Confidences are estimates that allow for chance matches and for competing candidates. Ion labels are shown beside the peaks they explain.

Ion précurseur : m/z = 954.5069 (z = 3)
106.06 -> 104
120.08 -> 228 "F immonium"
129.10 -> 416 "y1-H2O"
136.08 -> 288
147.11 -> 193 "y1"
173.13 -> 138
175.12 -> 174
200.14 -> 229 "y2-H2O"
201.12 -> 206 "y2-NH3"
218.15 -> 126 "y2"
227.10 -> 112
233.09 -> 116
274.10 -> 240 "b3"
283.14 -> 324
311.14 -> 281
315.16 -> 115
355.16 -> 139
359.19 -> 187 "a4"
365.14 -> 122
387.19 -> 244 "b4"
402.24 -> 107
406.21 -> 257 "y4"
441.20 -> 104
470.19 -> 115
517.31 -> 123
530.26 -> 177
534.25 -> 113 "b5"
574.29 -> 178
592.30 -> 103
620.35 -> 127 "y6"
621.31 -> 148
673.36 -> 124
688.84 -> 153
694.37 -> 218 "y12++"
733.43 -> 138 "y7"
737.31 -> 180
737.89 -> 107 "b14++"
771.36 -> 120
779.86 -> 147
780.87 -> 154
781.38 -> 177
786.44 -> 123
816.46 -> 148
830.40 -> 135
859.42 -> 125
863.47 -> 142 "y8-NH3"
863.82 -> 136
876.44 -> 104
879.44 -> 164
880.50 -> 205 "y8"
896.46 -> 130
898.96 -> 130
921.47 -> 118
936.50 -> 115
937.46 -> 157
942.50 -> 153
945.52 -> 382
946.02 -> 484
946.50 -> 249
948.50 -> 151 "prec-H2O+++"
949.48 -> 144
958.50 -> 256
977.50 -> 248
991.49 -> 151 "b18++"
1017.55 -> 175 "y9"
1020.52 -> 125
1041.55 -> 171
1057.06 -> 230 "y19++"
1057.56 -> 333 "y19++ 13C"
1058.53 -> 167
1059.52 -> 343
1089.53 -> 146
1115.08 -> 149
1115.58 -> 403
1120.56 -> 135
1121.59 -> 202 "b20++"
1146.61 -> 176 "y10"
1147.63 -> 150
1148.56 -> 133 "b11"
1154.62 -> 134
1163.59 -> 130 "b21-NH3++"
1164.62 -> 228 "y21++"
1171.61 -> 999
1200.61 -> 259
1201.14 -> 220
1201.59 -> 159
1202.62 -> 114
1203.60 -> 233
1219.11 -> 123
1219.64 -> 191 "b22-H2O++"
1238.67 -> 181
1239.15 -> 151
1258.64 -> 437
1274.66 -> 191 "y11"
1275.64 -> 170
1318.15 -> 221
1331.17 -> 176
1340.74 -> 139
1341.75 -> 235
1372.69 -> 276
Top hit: ASDLFSKGDVQLNVLQEHFLTIGMAK (99%)
Calculated monoisotopic mass: 2860.4793 Da | Matched intensity: 30% | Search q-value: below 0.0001

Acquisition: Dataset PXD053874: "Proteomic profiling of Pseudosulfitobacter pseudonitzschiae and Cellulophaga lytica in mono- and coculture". Species in the dataset: Cellulophaga lytica and Pseudosulfitobacter pseudonitzschiae. Sample details: material: cells from agar colonies; medium: RMAR agar (1.2% agar). Proteins were subjected to digestion with trypsin. Fragment spectra were generated by HCD and measured on Orbitrap Exploris 480.